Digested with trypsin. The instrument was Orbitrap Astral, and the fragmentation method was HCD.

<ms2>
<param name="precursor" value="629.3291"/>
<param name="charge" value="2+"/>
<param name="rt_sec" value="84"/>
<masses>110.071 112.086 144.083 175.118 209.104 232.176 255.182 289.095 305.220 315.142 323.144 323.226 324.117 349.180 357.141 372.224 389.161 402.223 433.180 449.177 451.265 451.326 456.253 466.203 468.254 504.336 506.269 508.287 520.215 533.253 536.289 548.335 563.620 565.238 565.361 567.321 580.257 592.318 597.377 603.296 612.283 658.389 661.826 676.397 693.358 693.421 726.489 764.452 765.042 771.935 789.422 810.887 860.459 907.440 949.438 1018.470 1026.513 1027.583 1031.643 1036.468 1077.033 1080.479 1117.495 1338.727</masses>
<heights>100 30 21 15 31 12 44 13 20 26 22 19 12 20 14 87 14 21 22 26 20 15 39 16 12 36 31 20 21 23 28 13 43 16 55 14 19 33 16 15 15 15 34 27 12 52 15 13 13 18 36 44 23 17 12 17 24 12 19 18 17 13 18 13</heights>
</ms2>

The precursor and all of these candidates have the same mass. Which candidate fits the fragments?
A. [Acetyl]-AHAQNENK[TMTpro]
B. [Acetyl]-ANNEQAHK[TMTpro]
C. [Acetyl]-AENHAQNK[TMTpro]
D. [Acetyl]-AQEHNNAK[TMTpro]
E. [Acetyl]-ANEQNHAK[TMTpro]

Answer: C
The counts of b and y ions that match are 2 for A, 1 for B, 8 for C, 1 for D and 3 for E.

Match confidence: 99%
Fragment assignments:
ion	m/z
y1	451.326
y2	565.361
y3	693.421
y4	764.452
y5^2	451.265
y6^2	508.287
b3	357.141
b5	565.238
y2-NH3	548.335
y3-NH3	676.397
int(NHA)	323.144
imm(H)	110.071